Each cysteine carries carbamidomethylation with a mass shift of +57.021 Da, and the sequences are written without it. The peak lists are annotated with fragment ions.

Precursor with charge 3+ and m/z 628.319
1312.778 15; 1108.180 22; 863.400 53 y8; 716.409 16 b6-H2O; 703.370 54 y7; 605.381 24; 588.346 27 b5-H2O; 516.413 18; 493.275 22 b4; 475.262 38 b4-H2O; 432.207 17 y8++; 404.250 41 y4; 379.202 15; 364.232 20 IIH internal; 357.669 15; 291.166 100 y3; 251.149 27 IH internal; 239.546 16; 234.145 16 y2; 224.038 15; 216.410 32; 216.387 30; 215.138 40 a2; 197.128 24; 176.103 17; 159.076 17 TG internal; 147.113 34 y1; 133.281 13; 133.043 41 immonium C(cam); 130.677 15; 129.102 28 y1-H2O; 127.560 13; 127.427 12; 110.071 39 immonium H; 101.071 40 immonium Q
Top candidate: EIIHLQTGQCGNQIGSK
Reliability: 0.90
Modified residues: only the fixed ones | Chemical formula: C78H131N25O27S | Explained intensity: 69% | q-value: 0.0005 | Protein: Tubulin beta chain (H312_01776, A0A059F0J8) | Residues: 3-19 | Taxon: Anncaliia algerae | Measured neutral mass: 1881.935 Da | Order not fixed by the main ion series: E1-H4, L5-Q9, G11-Q13

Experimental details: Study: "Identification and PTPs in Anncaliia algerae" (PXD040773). The sample material stems from Anncaliia algerae. Recorded for this sample: material: purified polar tubes from germinated spores; extract: sequential extract: 2.5% SDS, then 2.5% SDS with 100 mM DTT. The digest was prepared with trypsin. Data were collected with HCD fragmentation on Q Exactive HF.